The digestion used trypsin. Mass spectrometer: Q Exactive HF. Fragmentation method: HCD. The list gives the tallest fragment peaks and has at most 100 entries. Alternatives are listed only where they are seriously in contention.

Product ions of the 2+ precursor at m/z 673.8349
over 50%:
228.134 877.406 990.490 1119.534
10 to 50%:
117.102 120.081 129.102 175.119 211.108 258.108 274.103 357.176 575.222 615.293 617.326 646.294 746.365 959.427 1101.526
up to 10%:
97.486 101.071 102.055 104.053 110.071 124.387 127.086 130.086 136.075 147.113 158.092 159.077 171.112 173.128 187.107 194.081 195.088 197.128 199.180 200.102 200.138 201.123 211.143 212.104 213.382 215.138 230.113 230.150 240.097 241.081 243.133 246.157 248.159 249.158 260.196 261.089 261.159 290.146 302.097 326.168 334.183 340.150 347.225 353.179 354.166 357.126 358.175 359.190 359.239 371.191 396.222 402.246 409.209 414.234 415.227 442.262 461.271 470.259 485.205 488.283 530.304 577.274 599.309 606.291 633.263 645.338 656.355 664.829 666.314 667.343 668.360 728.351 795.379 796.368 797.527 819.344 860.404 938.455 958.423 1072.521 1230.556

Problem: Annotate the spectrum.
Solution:
101.07 → immonium Q
102.06 → immonium E
104.05 → immonium M
158.09 → y1-17
175.12 → y1
200.14 → a2
211.11 → b2-17
215.14 → internal EI-28
228.13 → b2
230.11 → internal QE-28
240.10 → internal QE-18
243.13 → internal EI
246.16 → y2
258.11 → internal QE
261.09 → internal ME
340.15 → b3-17
353.18 → internal QEI-18
357.18 → b3
359.24 → y3
371.19 → internal QEI
470.26 → b4
488.28 → y4
599.31 → y5-18
615.29 → y10-18^2
617.33 → y5
664.83 → prec-18^2
728.35 → y6-18
746.37 → y6
877.41 → y7
990.49 → y8
1101.53 → b9
1119.53 → y9
1230.56 → y10-17

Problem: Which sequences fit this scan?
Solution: VQEIMEEELAR
Match probability: 0.99